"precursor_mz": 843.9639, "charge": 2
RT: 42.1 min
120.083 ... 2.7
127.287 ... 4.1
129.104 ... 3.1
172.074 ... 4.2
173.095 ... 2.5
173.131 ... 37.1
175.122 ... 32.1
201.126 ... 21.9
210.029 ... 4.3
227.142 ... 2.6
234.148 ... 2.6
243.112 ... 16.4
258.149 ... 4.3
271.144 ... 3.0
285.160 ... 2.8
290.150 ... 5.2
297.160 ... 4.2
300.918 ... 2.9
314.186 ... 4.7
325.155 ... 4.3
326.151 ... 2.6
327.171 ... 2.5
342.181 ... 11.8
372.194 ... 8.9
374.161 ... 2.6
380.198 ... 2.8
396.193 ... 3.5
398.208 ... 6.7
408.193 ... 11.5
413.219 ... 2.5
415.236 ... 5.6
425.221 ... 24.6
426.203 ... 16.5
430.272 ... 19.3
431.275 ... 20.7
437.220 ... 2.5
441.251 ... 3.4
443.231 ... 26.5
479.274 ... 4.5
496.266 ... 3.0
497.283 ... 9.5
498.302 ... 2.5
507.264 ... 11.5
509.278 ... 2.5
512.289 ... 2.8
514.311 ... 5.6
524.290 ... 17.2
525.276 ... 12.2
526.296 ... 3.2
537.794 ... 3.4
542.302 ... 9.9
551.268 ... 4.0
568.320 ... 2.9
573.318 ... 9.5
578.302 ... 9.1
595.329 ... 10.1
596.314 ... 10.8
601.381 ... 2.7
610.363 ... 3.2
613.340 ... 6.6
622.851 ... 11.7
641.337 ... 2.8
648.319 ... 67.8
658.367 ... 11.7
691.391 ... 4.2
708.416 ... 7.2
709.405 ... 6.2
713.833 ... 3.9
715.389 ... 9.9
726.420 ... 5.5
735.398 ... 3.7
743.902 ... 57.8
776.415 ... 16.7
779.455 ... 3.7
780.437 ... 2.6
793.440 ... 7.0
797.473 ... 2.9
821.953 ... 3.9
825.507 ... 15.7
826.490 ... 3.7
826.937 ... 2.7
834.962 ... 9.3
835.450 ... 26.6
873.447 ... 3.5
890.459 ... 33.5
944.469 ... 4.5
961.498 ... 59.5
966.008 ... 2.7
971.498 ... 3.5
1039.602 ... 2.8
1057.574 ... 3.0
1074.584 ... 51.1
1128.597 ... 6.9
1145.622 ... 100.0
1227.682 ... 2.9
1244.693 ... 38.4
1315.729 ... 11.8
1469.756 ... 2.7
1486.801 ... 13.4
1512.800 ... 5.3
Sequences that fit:
1. TVGNAVALANKPNFDR, probability 99%
Modified residues: none; Calculated monoisotopic mass: 1685.8849 Da; Intensity explained: 79%; Bond coverage: 15 of 15; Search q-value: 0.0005; Observed mass: 1685.913 Da; Cleavage: one end was not made by the enzyme; Residues whose order the peaks leave open: none
Assignments:
y1+ +R: 175.12
y2+ +D: 290.15
y3+ +F: 437.22
y4+ +N: 551.27
y5+ +P: 648.32
y6+ +K: 776.42
y7+ +N: 890.46
y8+ +A: 961.50
y9+ +L: 1074.58
y9++: 537.79
y10+ +A: 1145.62
y10++: 573.32
y11+ +V: 1244.69
y11++: 622.85
y12+ +A: 1315.73
y12++: 658.37
y13++ +N: 715.39
y14+ +G: 1486.80
y14++: 743.90
y15++ +V: 793.44
b2+ +TV: 201.13
b3+ +G: 258.15
b4+ +N: 372.19
b5+ +A: 443.23
b6+ +V: 542.30
b7+ +A: 613.34
b8+ +L: 726.42
b11+ +ANK: 1039.60
b15+: 1512.80
y8-NH3+: 944.47
y10-NH3+: 1128.60
b5-H2O+: 425.22
b5-NH3+: 426.20
b6-H2O+: 524.29
b6-NH3+: 525.28
b7-H2O+: 595.33
b7-NH3+: 596.31
b8-H2O+: 708.42
b8-NH3+: 709.41
b9-H2O+: 779.46
b9-NH3+: 780.44
a2+: 173.13
a5+: 415.24
precursor-H2O++: 834.96
precursor-NH3++: 835.45
int GN: 172.07
int GNA: 243.11
int VGN: 271.14
int NAV: 285.16
int ANK: 314.19
int VGNA: 342.18
immonium F: 120.08

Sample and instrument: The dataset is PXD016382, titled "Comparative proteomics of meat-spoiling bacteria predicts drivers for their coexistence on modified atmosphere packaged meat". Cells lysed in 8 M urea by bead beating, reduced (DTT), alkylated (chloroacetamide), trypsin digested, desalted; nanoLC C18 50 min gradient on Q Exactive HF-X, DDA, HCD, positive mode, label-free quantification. The sample: material: bacterial cells; medium: meat simulation medium; time: exponential growth phase. Proteins were cut into peptides with trypsin. Instrument: Q Exactive HF-X, HCD.